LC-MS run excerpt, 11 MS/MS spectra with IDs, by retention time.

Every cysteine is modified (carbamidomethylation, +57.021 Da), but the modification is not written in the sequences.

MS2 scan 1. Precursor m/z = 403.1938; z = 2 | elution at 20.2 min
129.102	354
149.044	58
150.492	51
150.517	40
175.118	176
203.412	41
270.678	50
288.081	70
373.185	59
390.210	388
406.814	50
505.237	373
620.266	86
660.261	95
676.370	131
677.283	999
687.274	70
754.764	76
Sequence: KGDDQSR
How sure: 99%
Not ruled out: none
Ion assignments: 677.283 -> y6, 390.210 -> y3, 505.237 -> y4, 175.118 -> y1, 660.261 -> y6-NH3, 620.266 -> y5, 288.081 -> int GDD, 373.185 -> y3-NH3

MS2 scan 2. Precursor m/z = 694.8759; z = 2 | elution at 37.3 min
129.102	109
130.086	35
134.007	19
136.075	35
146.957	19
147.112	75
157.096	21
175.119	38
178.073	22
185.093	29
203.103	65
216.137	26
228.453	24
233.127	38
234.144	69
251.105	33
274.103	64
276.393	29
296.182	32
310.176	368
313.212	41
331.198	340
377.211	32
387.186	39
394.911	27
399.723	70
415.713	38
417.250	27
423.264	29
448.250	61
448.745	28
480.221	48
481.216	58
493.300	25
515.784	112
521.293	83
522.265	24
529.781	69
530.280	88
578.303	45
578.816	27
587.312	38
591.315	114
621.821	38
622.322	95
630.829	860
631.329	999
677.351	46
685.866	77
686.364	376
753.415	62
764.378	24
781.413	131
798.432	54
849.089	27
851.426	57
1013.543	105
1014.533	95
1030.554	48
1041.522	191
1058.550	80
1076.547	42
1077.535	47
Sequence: RRPQPYPYPSK
How sure: 99%
Not ruled out: none
Ion assignments: 686.364 -> p-NH3 2+, 331.198 -> y3, 1041.522 -> b8-NH3, 781.413 -> b6-NH3, 591.315 -> y5, 129.102 -> y1-H2O, 530.280 -> b8 2+ 13C, 521.293 -> b4-NH3, 1058.550 -> b8, 685.866 -> p-H2O 2+, 147.112 -> y1, 399.723 -> b6 2+, 234.144 -> y2, 529.781 -> b8 2+, 448.250 -> b7 2+, 851.426 -> y7, 798.432 -> b6, 1030.554 -> a8, 578.303 -> b9 2+, 1076.547 -> y9, 313.212 -> b2, 621.821 -> b10 2+, 136.075 -> immonium Y, 130.086 -> y1-NH3, 296.182 -> b2-NH3, 216.137 -> y2-H2O

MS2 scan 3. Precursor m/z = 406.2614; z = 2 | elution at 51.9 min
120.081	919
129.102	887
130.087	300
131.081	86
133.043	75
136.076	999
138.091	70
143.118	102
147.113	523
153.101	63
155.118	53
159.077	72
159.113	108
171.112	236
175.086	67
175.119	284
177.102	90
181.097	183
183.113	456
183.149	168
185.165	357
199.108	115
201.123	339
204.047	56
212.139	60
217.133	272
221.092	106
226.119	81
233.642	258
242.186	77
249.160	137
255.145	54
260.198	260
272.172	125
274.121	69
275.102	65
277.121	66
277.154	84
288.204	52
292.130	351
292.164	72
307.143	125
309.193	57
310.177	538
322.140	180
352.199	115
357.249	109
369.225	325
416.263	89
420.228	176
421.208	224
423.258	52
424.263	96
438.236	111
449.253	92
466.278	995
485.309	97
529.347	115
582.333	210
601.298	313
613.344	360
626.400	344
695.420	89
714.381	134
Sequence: KGPIQLR
How sure: 90%
Not ruled out: none
Ion assignments: 626.400 -> y5, 175.119 -> y1, 529.347 -> y4, 416.263 -> y3, 288.204 -> y2

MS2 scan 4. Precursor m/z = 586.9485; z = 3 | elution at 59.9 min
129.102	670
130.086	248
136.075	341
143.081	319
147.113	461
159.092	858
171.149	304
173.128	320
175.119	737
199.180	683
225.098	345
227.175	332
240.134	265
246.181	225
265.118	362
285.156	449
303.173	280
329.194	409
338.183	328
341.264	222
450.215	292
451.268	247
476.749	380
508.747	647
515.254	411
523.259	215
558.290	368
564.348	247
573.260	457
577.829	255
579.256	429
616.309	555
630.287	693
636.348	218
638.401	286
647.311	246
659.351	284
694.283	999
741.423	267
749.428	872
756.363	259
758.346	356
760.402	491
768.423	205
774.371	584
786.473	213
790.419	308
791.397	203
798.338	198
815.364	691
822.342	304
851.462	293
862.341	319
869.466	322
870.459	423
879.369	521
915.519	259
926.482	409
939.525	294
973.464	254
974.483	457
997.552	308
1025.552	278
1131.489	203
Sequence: LLSHLGQMGQDEM(ox)QR
How sure: 99%
Not ruled out: none
Ion assignments: 694.283 -> y5, 749.428 -> b7, 175.119 -> y1, 630.287 -> y5-CH4SO, 815.364 -> y7-CH4SO, 199.180 -> a2, 879.369 -> y7, 579.256 -> y4, 515.254 -> y4-CH4SO, 758.346 -> y6-CH4SO, 227.175 -> b2, 338.183 -> int LSH, 862.341 -> y7-NH3, 822.342 -> y6, 450.215 -> y3, 303.173 -> y2, 451.268 -> b4, 564.348 -> b5, 1131.489 -> y10-CH4SO

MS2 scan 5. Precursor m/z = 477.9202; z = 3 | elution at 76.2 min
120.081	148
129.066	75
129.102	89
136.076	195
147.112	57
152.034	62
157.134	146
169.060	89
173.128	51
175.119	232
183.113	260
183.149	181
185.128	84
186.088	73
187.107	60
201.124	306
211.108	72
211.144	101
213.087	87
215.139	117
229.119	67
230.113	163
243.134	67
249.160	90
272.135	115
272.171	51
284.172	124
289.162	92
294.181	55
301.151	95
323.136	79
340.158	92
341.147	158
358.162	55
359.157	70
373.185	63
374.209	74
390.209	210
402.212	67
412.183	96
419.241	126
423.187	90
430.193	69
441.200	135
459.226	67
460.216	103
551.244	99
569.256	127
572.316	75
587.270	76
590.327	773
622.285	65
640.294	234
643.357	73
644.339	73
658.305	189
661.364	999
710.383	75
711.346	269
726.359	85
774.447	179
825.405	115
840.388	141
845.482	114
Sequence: EVETQALALSTNR
How sure: 99%
Not ruled out: none
Ion assignments: 661.364 -> y6, 590.327 -> y5, 201.124 -> a2, 640.294 -> b6-H2O, 175.119 -> y1, 390.209 -> y3, 658.305 -> b6, 774.447 -> y7, 230.113 -> int TQ, 341.147 -> int ETQ-H2O, 157.134 -> int AL-CO, 441.200 -> b4-H2O, 569.256 -> b5-H2O, 825.405 -> b8-NH3, 272.135 -> y2-NH3, 845.482 -> y8, 460.216 -> y4-NH3, 301.151 -> int TQA, 289.162 -> y2, 185.128 -> int AL, 587.270 -> b5, 572.316 -> y5-H2O, 644.339 -> y6-NH3, 643.357 -> y6-H2O, 211.108 -> b2-H2O, 359.157 -> int ETQ, 430.193 -> int ETQA, 229.119 -> b2, 373.185 -> y3-NH3, 358.162 -> b3

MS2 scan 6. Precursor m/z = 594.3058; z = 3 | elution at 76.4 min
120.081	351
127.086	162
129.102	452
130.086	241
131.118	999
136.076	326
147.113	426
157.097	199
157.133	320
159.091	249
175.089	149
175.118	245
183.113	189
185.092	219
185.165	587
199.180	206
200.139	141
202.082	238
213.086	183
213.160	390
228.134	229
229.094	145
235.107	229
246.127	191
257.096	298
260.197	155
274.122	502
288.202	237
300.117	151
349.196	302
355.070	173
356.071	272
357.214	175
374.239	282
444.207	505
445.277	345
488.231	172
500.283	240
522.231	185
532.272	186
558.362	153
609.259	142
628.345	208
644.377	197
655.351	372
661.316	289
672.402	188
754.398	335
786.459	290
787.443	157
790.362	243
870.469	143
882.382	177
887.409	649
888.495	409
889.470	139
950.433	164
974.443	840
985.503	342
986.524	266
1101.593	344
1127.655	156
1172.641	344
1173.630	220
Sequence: LCPTHADSLNNLANIK
How sure: 99%
Not ruled out: none
Ion assignments: 274.122 -> b2, 129.102 -> y1-H2O, 147.113 -> y1, 655.351 -> y12 2+, 445.277 -> y4, 1101.593 -> y10, 1172.641 -> y11, 754.398 -> y14 2+, 786.459 -> y7, 374.239 -> y3, 130.086 -> y1-NH3, 246.127 -> a2, 672.402 -> y6, 522.231 -> int PTHAD, 882.382 -> b8, 357.214 -> y3-NH3, 260.197 -> y2, 558.362 -> y5, 609.259 -> int PTHADS

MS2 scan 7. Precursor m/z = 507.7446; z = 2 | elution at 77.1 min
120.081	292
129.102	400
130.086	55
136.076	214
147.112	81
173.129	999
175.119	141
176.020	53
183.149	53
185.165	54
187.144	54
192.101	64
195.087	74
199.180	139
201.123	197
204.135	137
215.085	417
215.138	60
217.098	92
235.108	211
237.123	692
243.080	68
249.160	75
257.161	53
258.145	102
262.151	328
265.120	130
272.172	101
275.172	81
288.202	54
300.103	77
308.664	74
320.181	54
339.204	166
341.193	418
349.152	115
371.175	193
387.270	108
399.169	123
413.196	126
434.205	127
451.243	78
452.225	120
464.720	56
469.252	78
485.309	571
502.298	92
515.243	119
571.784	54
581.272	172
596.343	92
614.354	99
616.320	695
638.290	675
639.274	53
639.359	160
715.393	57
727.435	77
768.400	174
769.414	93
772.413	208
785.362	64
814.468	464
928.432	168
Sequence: KGMDNQGHK
How sure: 90%
Not ruled out: none
Ion assignments: 341.193 -> y3, 129.102 -> y1-H2O, 452.225 -> y4-NH3, 147.112 -> y1, 469.252 -> y4, 451.243 -> y4-H2O, 130.086 -> y1-NH3
Likely co-fragmented peptide: SISLEPLQK (2+, m/z 507.80): 201.123 -> b2, 275.172 -> y2, 485.309 -> y4, 614.354 -> y5, 727.435 -> y6, 814.468 -> y7

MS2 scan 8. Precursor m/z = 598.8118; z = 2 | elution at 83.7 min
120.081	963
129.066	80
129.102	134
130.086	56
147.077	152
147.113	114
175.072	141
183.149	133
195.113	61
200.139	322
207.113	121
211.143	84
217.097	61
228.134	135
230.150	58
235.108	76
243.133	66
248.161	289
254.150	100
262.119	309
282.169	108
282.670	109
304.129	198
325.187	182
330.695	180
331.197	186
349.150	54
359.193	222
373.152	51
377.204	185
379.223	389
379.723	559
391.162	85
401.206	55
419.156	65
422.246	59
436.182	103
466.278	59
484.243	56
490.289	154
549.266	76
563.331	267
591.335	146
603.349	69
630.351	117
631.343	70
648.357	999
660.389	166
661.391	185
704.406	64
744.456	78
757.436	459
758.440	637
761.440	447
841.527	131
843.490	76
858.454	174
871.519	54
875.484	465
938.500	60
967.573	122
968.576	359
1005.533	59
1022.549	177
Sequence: SSFNLGTIETK
How sure: 99%
Not ruled out: none
Ion assignments: 648.357 -> y6, 120.081 -> immonium F, 875.484 -> y8, 761.440 -> y7, 262.119 -> int FN, 248.161 -> y2, 359.193 -> y3-H2O, 304.129 -> b3-H2O, 377.204 -> y3, 1022.549 -> y9, 858.454 -> y8-NH3, 490.289 -> y4, 147.077 -> a2, 591.335 -> y5, 175.072 -> b2, 129.102 -> y1-H2O, 207.113 -> int SF-CO, 630.351 -> y6-H2O, 147.113 -> y1, 436.182 -> b4, 549.266 -> b5, 235.108 -> int SF, 243.133 -> int IE, 419.156 -> b4-NH3, 217.097 -> int SF-H2O, 1005.533 -> y9-NH3, 230.150 -> y2-H2O, 130.086 -> y1-NH3, 401.206 -> int GTIE, 349.150 -> int SFN
Likely co-fragmented peptide: NLPLPPPPPPR (2+, m/z 597.85): 228.134 -> b2, 325.187 -> b3, 466.278 -> y4, 563.331 -> y5, 757.436 -> y7, 967.573 -> y9

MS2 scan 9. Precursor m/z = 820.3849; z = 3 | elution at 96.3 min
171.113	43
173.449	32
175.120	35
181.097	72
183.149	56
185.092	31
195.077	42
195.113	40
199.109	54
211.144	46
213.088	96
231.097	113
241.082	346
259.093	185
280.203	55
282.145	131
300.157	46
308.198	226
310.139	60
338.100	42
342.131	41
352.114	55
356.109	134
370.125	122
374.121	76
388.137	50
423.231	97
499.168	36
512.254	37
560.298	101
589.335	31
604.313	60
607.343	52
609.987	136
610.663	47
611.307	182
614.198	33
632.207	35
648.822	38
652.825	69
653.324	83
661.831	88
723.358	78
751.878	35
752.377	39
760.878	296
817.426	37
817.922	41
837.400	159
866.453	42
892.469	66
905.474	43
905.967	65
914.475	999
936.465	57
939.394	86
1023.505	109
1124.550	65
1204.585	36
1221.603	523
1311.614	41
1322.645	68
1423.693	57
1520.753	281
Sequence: EEEEDPPLPTTPTSVNYHFTR
How sure: 99%
Not ruled out: none
Ion assignments: 914.475 -> y16 2+, 1221.603 -> y10, 241.082 -> b2-H2O, 760.878 -> y13 2+, 1520.753 -> y13, 308.198 -> int PPL, 259.093 -> b2, 611.307 -> y10 2+, 837.400 -> y6, 356.109 -> int EED-H2O, 282.145 -> int PTT-H2O, 370.125 -> b3-H2O, 231.097 -> a2, 1023.505 -> y8, 560.298 -> y4, 423.231 -> y3, 213.088 -> int DP, 661.831 -> y11 2+, 939.394 -> b8, 653.324 -> y11-NH3 2+, 723.358 -> y5, 374.121 -> int EED, 181.097 -> int PT-H2O, 652.825 -> y11-H2O 2+, 1322.645 -> y11, 1124.550 -> y9, 905.967 -> y16-NH3 2+, 310.139 -> int DPP, 936.465 -> y7, 1423.693 -> y12, 183.149 -> int PL-CO, 199.109 -> int PT, 607.343 -> int PPLPTT, 388.137 -> b3, 300.157 -> int PTT, 211.144 -> int PL, 171.113 -> int PT-CO, 905.474 -> y16-H2O 2+, 817.922 -> y14 2+ 13C, 342.131 -> int EDP, 195.113 -> int PP, 752.377 -> y13-NH3 2+, 512.254 -> y8 2+, 817.426 -> y14 2+, 1204.585 -> y10-NH3, 499.168 -> b4-H2O, 632.207 -> b5, 751.878 -> y13-H2O 2+, 175.120 -> y1, 614.198 -> b5-H2O, 185.092 -> int DP-CO

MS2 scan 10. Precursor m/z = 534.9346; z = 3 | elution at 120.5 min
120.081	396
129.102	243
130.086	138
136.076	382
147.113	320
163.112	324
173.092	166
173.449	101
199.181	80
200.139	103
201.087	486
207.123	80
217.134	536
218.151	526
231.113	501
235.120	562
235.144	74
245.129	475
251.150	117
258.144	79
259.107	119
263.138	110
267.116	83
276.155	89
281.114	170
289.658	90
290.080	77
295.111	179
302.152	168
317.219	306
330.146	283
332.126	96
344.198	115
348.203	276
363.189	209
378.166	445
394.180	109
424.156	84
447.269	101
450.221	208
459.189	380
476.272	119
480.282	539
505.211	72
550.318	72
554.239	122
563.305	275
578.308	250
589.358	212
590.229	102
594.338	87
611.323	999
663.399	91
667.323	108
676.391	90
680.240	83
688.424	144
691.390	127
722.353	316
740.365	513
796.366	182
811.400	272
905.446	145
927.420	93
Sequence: LHGDMLEMILSSEK
How sure: 99%
Not ruled out: none
Ion assignments: 147.113 -> y1, 563.305 -> y5, 129.102 -> y1-H2O, 363.189 -> y3, 450.221 -> y4, 796.366 -> b7, 173.092 -> y3-H2O 2+, 130.086 -> y1-NH3, 554.239 -> b5, 251.150 -> b2, 667.323 -> b6, 676.391 -> y6, 276.155 -> y2, 258.144 -> y2-H2O

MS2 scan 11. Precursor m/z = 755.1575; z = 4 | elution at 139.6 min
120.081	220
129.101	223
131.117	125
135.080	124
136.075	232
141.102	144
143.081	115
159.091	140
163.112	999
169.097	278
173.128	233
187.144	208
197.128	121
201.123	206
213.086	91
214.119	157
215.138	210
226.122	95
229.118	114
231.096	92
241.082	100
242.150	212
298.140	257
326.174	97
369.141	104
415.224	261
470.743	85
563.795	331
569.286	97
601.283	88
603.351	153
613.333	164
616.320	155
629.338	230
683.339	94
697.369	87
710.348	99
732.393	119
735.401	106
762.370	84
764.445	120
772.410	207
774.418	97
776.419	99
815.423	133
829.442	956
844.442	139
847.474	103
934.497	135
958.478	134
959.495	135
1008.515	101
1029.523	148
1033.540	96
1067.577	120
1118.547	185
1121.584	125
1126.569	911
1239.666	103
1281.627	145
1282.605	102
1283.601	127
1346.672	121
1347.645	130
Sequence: LTEEQIEALLHTVTSILPAEPEAEQKK
How sure: 90%
Not ruled out: none
Ion assignments: 829.442 -> y7, 1126.569 -> y10, 563.795 -> y10 2+, 415.224 -> y7 2+, 298.140 -> int PAE, 129.101 -> y1-H2O, 215.138 -> b2, 187.144 -> a2, 603.351 -> y5, 1029.523 -> y9, 958.478 -> y8, 197.128 -> b2-H2O, 732.393 -> y6, 1239.666 -> y11, 326.174 -> b3-H2O, 683.339 -> int PEAEQK, 601.283 -> b5, 470.743 -> y8-H2O 2+

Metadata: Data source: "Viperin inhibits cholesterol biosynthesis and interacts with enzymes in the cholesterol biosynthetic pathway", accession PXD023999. Biological source: Homo sapiens. The study asks how the antiviral protein viperin affects cholesterol biosynthesis and which proteins it binds. FLAG-tagged viperin or empty vector was expressed in HEK293T cells, and anti-FLAG immunoprecipitates were analysed by label-free proteomics in triplicate to define the viperin interactome. Sample conditions: strain: HEK293T; material: cells; genotype: 3x-FLAG-viperin overexpression; treatment: anti-FLAG pull-down; extract: anti-FLAG immunoprecipitation. Digestion of the proteins employed trypsin. Spectra were recorded on Orbitrap Fusion using HCD fragmentation.